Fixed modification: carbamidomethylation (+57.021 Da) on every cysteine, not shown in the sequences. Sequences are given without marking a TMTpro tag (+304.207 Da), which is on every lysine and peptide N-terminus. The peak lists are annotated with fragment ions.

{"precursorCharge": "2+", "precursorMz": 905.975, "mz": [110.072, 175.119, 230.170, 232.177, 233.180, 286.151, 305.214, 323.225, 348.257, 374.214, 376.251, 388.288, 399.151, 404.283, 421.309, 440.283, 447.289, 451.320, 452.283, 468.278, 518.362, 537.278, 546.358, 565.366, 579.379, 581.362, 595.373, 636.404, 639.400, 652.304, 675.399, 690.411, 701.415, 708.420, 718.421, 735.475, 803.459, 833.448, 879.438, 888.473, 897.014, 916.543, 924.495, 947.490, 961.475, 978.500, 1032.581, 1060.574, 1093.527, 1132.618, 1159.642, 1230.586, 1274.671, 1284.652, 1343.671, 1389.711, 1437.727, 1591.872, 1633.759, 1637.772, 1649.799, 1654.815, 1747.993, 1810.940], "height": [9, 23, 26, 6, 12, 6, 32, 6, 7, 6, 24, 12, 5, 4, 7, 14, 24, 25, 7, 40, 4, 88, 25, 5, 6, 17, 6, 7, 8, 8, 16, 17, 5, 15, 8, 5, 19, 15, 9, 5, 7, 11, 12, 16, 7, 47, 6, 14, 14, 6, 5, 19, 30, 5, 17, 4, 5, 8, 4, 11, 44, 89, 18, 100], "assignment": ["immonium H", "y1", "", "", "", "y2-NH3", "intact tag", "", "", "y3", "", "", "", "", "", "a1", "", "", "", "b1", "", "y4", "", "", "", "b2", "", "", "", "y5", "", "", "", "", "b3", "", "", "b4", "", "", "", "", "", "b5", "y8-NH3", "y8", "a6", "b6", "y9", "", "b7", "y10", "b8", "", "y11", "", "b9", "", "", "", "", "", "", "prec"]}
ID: YLHDNLVDYAQR
Probability correct: 0.99
Other possibilities: none close
Elemental formula: C75[13C]7H124N20[15N]2O24 | Calculated monoisotopic mass: 1809.9334 Da | Explained intensity: 50% | Bond coverage: 10 of 11 | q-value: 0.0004 | From protein: 5-phosphohydroxy-L-lysine phospho-lyase (LOC103068075, A0A9F3QSN5) | Neutral mass: 1809.935 Da | Residues the ladder does not order: A10-Q11

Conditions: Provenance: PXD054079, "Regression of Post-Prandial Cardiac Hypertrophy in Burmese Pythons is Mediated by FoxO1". Organism(s): Python bivittatus. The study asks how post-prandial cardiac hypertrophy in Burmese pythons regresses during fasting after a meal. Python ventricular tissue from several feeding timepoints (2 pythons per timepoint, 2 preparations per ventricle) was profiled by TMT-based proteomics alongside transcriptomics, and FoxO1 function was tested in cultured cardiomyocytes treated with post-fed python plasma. Sample conditions: material: heart ventricle tissue; mixed: pooled feeding timepoints (TMT multiplex). The enzyme used for digestion was trypsin. Run on Q Exactive HF-X. Fragment m/z values are singly charged equivalents where a charge could be assigned, and as recorded otherwise.